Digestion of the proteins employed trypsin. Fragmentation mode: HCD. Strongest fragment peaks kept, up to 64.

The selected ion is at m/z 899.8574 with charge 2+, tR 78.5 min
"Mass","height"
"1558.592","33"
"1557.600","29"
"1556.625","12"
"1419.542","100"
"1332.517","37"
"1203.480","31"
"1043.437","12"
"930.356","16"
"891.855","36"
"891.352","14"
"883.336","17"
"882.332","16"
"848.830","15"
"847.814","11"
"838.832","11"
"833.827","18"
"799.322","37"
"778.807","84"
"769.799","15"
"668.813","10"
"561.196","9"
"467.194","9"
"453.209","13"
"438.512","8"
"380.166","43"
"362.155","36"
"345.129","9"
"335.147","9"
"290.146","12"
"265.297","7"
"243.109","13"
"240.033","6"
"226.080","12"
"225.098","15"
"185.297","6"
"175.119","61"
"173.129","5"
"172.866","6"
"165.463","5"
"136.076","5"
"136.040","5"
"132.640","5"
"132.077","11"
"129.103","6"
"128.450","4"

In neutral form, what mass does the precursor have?
1797.700 Da; that is (m/z − 1.00728) times 2.

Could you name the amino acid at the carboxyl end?
R = arginine.

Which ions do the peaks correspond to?
  175.119 y1 +R
  290.146 y2 +D
  453.209 y3 +Y
  799.322 y5 +C[Carbamidomethyl]W
  930.356 y6 +M
  1043.437 y7 +L
  1203.480 y8 +C[Carbamidomethyl]
  1332.517 y9 +E
  1419.542 y10 +S
  1556.625 y11 +H
  778.807 y11^2+
  243.109 b2 +NQ
  380.166 b3 +H
  467.194 b4 +S
  769.799 y11-H2O^2+
  833.827 y12-H2O^2+
  225.098 b2-H2O
  226.080 b2-NH3
  362.155 b3-H2O
  891.352 parent-NH3^2+
  136.076 Imm-Y

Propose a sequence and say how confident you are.
NQHSEC[Carbamidomethyl]LMC[Carbamidomethyl]WYDR
Assignment confidence: high, 99%
Alternative assignments: nothing close